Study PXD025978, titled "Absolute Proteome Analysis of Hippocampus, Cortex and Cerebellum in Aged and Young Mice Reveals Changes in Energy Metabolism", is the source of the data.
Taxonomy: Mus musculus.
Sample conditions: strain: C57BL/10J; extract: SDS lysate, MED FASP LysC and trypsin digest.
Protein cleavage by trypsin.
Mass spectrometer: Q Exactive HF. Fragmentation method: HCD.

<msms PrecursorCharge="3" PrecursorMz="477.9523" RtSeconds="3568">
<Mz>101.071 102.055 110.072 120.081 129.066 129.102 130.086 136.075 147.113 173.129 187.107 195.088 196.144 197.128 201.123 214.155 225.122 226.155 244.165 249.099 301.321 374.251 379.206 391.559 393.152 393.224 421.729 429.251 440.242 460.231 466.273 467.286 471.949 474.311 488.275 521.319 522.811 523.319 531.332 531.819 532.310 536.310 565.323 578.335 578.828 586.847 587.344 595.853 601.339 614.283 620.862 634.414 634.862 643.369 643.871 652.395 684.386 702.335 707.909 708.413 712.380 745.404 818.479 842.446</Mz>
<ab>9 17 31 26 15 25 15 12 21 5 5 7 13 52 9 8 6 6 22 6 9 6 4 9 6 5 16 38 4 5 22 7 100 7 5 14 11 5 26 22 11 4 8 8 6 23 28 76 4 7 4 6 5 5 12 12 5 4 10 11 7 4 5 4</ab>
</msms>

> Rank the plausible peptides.
* QIENVLRRYIK (0.99)

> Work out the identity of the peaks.
a1 (101.071); Imm-E (102.055); y1-H2O (129.102); y1-NH3 (130.086); Imm-Y (136.075); y1 (147.113); a2 (214.155); b2-NH3 (225.122); prec-H2O+++ (471.949); y7++ (474.311); y8++ (531.332); y9-H2O++ (586.847); y9-NH3++ (587.344); y9++ (595.853); b10-NH3++ (634.862); b10++ (643.369); y10++ (652.395)

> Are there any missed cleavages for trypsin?
2 in total, after R7 and R8.

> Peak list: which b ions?
b10.

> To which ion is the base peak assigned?
The ion prec-H2O+++ gives the peak at m/z 471.949; it corresponds to the whole peptide after loss of water.

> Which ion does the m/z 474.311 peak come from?
mz=474.311; ion=y7++; description=the last 7 residues (VLRRYIK), charge 2+